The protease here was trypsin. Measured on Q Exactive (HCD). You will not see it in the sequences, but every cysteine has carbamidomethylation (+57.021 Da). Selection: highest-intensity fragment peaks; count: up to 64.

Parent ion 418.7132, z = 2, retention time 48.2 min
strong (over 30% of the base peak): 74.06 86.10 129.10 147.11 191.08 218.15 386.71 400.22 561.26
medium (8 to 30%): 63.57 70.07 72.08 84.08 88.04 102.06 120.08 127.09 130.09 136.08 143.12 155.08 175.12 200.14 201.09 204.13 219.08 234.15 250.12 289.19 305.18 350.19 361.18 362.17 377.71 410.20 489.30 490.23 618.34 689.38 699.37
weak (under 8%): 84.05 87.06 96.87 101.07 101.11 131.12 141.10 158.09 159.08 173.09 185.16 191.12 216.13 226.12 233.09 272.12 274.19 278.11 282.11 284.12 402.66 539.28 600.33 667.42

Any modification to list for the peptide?
Yes, this peptide has oxidation on M1.

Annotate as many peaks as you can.
m/z 147.11: y1 +K
m/z 234.15: y2 +S
m/z 305.18: y3 +A
m/z 489.30: y5 +AL
m/z 618.34: y6 +E
m/z 689.38: y7 +A
m/z 219.08: b2 +M(ox)A
m/z 129.10: y1-H2O
m/z 130.09: y1-NH3
m/z 216.13: y2-H2O
m/z 600.33: y6-H2O
m/z 155.08: b2-CH4SO
m/z 284.12: b3-CH4SO
m/z 191.08: a2
m/z 386.71: precursor-CH4SO 2+
m/z 410.20: precursor-NH3 2+
m/z 272.12: int. AEA
m/z 84.05: imm. E-H2O
m/z 84.08: imm. K-NH3
m/z 86.10: imm. L/I
m/z 101.11: imm. K
m/z 102.06: imm. E

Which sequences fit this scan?
#1 M(ox)AEALASK: near certain

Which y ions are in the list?
y1, y2, y3, y5, y6 and y7.